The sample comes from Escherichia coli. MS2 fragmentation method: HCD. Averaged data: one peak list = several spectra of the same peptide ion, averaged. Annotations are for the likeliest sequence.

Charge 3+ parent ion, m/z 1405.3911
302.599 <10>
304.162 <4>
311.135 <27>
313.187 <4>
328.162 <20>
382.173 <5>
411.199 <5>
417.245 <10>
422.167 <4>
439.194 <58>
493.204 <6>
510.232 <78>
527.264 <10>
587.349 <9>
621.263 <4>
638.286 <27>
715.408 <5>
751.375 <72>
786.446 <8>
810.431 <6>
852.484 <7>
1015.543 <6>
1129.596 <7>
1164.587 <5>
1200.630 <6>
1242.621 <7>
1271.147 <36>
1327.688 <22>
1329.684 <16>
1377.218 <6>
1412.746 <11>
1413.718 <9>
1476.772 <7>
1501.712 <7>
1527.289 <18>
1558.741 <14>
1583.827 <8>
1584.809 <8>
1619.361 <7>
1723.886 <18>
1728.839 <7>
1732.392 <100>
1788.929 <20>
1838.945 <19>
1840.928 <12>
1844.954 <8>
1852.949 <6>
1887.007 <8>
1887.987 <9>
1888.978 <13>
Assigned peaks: 304.162 y2 | 417.245 y3 | 587.349 y5 | 715.408 y6 | 786.446 y7 | 1015.543 y9 | 1129.596 y10 | 1200.630 y11 | 1329.684 y12 | 1501.712 y14 | 1558.741 y15 | 1728.839 y17 | 1164.587 y22 2+ | 1242.621 y23 2+ | 1271.147 y24 2+ | 1327.688 y25 2+ | 1377.218 y26 2+ | 1412.746 y27 2+ | 1476.772 y28 2+ | 1527.289 y29 2+ | 1583.827 y30 2+ | 1619.361 y31 2+ | 1732.392 y33 2+ | 1788.929 y34 2+ | 1852.949 y35 2+ | 311.135 b3 | 439.194 b4 | 510.232 b5 | 638.286 b6 | 751.375 b7 | 1887.007 b18 | 1723.886 y33-NH3 2+ | 422.167 b4-NH3 | 493.204 b5-NH3 | 621.263 b6-NH3 | 411.199 a4 | 313.187 internal-AQL | 328.162 internal-QAQ | 1887.987 b18 13C | 1888.978 b18 13C2
Candidate sequences:
1. Q[Gln->pyro-Glu]QAQAQLPEAITQAVIGRPINFQGLGGDEANTQAQGILER (prob. 99%)
Modifications: cyclisation to pyroglutamate on Q1 | Calculated monoisotopic mass: 4213.1516 Da | Protein: Uncharacterized chaperone protein YegD (yegD, P36928) | Taxon: Escherichia coli